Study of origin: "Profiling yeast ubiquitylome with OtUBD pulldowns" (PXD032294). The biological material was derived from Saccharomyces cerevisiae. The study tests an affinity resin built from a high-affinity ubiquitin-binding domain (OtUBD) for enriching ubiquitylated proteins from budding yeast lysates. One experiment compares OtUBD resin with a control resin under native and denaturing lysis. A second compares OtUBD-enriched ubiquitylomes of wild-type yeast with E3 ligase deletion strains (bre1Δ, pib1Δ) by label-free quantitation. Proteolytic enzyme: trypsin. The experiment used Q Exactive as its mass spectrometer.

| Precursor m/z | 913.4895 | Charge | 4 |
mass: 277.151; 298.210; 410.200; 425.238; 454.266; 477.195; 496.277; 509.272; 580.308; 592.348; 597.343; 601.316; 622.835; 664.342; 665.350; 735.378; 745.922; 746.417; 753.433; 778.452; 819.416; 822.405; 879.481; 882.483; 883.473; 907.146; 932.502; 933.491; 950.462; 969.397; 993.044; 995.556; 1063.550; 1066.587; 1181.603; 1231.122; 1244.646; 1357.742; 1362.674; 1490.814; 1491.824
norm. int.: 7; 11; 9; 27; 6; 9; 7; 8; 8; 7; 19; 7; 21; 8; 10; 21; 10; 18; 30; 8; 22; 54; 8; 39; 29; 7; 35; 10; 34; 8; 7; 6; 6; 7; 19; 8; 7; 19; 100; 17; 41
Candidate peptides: {"LLAFASSELPPSQVASVIVEHIPAMLQSANVFER": "probable"}
Molecular formula: C165H264N42O49S; Backbone bonds with an ion: 9 of 33; Precursor neutral mass: 3649.929 Da; Residues the ladder does not order: L1-A3, F4-E8, P10-I22, P23-M25, N30-R34
Labelled peaks: 298.210 b3 | 410.200 int PPSQ | 509.272 int PPSQV | 580.308 int PPSQVA | 664.342 y5 | 735.378 y6 | 819.416 b8 | 822.405 y7 | 907.146 y25+++ | 932.502 b9 | 950.462 y8 | 1063.550 y9 | 1362.674 y12